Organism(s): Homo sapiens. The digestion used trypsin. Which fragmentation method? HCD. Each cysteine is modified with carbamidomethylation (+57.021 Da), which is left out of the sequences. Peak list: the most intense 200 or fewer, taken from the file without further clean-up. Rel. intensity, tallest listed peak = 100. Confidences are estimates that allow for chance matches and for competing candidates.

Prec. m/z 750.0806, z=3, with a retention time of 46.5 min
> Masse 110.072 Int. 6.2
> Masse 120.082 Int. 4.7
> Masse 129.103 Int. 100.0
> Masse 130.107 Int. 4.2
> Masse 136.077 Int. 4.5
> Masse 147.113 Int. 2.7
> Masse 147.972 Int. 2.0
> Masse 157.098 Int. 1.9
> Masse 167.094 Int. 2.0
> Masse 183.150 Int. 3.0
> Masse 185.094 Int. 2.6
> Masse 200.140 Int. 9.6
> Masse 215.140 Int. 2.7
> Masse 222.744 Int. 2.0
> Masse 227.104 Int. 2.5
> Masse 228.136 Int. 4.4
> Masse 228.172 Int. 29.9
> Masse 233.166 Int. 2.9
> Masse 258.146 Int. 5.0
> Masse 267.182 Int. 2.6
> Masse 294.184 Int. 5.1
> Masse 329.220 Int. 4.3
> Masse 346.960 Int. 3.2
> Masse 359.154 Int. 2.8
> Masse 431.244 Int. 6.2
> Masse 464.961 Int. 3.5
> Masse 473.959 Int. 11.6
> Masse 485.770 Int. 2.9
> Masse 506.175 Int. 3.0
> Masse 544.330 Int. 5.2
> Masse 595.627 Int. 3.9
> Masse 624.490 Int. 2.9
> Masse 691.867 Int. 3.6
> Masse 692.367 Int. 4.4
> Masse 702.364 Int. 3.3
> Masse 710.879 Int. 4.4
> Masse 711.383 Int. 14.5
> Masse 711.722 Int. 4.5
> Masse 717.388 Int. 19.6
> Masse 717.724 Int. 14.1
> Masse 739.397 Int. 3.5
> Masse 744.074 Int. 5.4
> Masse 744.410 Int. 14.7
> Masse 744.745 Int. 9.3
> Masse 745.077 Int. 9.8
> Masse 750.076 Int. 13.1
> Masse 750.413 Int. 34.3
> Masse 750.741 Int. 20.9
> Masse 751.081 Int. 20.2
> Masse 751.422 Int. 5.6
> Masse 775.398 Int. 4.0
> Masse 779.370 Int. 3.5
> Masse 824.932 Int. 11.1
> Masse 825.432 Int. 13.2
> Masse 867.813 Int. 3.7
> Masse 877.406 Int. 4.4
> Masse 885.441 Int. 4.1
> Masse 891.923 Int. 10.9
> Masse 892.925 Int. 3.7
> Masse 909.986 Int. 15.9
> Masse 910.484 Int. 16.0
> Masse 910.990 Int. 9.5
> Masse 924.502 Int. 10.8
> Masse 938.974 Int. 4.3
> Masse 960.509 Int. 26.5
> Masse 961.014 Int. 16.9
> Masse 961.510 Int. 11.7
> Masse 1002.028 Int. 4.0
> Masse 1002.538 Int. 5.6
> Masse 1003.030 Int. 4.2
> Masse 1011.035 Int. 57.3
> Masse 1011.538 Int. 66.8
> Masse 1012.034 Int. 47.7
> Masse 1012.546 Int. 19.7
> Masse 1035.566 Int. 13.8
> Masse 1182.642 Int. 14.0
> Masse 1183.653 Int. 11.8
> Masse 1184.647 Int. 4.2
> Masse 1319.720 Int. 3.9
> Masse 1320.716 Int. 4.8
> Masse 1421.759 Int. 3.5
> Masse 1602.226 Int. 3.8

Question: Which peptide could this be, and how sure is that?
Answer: VKTTGIVETHFTFKDLHFK
ID confidence: 99%

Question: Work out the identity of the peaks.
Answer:
- 110.072: Imm-H
- 120.082: Imm-F
- 129.103: y_1-H2O
- 130.107: y_1-H2O+i
- 147.113: y_1
- 228.172: b_2
- 294.184: y_2
- 329.220: b_3
- 431.244: y_3
- 544.330: y_4
- 702.364: y_11-NH3²⁺
- 710.879: y_11²⁺
- 744.074: p-H2O³⁺
- 744.410: p-NH3³⁺
- 744.745: p-NH3³⁺+i
- 745.077: p-NH3³⁺+2i
- 750.076: p³⁺
- 750.413: p³⁺+i
- 750.741: p³⁺+2i
- 751.081: p³⁺+3i
- 775.398: y_12²⁺
- 824.932: y_13²⁺
- 825.432: y_13²⁺+i
- 909.986: y_15²⁺
- 910.484: y_15²⁺+i
- 910.990: y_15²⁺+2i
- 960.509: y_16²⁺
- 961.014: y_16²⁺+i
- 961.510: y_16²⁺+2i
- 1002.028: y_17-H2O²⁺
- 1002.538: y_17-H2O²⁺+i
- 1011.035: y_17²⁺
- 1011.538: y_17²⁺+i
- 1012.034: y_17²⁺+2i
- 1035.566: y_8
- 1182.642: y_9
- 1183.653: y_9+i
- 1184.647: y_9+2i

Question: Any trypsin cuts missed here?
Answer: 2 skipped, after K2 and K14.

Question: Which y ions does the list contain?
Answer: y1, y2, y3, y4, y8, y9, y11, y12, y13, y15, y16 and y17.